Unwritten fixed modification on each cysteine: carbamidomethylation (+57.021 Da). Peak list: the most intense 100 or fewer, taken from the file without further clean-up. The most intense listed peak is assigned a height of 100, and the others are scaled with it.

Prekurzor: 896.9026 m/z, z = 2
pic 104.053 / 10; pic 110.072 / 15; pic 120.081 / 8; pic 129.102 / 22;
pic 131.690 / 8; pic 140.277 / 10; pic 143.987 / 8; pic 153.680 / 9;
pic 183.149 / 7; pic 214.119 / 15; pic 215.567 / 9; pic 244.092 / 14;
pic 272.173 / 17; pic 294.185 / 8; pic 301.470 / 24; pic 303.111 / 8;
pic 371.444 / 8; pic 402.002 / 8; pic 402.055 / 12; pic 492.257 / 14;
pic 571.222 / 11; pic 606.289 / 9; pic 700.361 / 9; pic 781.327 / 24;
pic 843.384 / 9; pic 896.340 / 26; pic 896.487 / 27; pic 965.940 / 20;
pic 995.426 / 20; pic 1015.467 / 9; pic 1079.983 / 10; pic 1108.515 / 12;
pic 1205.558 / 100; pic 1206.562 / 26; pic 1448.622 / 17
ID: GVGMNEPLVDCEGYPR (confident, 99%)
PTMs: only the fixed ones
Elemental formula: C75H117N21O26S2
Calculated mass: 1791.7920 Da
Share of listed intensity explained: 55%
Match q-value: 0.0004
From protein: 26S proteasome non-ATPase regulatory subunit 9 (PSMD9, A0A8D0VEC5)
Stretches of unproven order: G1-G3, N5-E6, V9-D10, C11-E12, G13-Y14, P15-R16
Annotated peaks: 104.053 is M immonium, 129.102 is a2, 214.119 is b3, 244.092 is int NE, 272.173 is y2, 303.111 is int GMN, 492.257 is y4, 571.222 is b6-NH3, 781.327 is y6, 995.426 is y8, 1108.515 is y9, 1205.558 is y10, 1206.562 is y10 iso1, 1448.622 is y12

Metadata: Organism(s): Sus scrofa domesticus. Digestion of the proteins employed trypsin. Instrument used: Q Exactive HF. Fragmentation used: HCD.